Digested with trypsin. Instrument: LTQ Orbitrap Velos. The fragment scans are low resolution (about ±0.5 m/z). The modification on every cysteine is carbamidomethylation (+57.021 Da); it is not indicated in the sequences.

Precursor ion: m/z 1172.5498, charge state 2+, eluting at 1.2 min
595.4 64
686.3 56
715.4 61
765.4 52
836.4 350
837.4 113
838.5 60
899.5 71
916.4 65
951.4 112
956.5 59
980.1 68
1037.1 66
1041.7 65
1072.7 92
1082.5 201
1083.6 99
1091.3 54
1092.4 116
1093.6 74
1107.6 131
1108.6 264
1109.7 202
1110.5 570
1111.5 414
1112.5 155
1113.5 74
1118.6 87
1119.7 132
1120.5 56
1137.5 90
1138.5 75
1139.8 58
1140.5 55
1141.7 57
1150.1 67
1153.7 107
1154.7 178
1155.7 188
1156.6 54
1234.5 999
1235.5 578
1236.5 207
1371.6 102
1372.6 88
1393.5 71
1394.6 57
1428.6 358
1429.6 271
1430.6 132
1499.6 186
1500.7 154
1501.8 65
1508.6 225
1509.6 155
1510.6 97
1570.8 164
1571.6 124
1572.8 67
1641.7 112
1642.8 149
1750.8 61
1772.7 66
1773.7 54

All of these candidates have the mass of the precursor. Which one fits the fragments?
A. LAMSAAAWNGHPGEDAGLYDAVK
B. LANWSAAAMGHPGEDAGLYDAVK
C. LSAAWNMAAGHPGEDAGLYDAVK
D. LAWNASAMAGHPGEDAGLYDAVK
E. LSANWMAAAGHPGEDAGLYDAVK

E. Match counts for b and y ions: 14 for A, 15 for B, 18 for C, 15 for D and 21 for E.

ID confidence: firm
Identified fragments:
  595.4 y5
  765.4 y7 +GL
  836.4 y8 +A
  951.4 y9 +D
  1137.5 y11 +GE
  1234.5 y12 +P
  1371.6 y13 +H
  1428.6 y14 +G
  1499.6 y15 +A
  1570.8 y16 +A
  1641.7 y17 +A
  1772.7 y18 +M
  980.1 y19++ +W
  1037.1 y20++ +N
  1072.7 y21++ +A
  916.4 b9
  1110.5 b11 +GH
  1393.5 b14 +PGE
  1508.6 b15 +D
  899.5 b9-NH3
  956.5 b10-NH3
  1092.4 b11-H2O
  1082.5 a11
  837.4 y8 isotope
  1111.5 b11 isotope
  1138.5 y11 isotope
  1235.5 y12 isotope
  1372.6 y13 isotope
  1394.6 b14 isotope
  1429.6 y14 isotope
  1500.7 y15 isotope
  1509.6 b15 isotope
  1571.6 y16 isotope
  1773.7 y18 isotope